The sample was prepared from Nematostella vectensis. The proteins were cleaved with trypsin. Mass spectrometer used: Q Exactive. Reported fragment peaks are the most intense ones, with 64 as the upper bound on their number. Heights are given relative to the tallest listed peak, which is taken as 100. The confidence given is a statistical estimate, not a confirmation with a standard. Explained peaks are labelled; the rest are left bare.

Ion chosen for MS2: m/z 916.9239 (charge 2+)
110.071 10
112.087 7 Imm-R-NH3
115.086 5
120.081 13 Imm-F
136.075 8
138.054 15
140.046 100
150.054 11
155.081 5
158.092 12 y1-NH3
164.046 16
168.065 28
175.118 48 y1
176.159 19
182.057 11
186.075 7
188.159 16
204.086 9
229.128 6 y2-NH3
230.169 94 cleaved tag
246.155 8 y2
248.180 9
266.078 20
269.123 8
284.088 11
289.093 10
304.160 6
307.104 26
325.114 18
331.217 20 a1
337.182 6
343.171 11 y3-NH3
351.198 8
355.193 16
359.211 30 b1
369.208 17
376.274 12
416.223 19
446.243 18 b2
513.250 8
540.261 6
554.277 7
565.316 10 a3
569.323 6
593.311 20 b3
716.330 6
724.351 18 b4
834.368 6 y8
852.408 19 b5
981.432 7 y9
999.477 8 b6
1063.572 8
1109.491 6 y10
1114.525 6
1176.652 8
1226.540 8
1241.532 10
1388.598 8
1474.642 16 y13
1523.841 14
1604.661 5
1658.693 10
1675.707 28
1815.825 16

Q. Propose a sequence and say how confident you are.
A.
1. [+229.1629]-ESFMQFNSSADNAR: confident, 99%

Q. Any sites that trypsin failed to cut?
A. No missed cleavages.

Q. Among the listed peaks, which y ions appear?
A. y1, y2, y8, y9, y10 and y13.

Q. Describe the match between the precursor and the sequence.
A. Error in ppm: -1.6 (calculated m/z 916.9254).

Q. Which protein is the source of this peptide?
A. Uncharacterized protein (NEMVEDRAFT_v1g105385, A7S5D2), residues 139 to 152.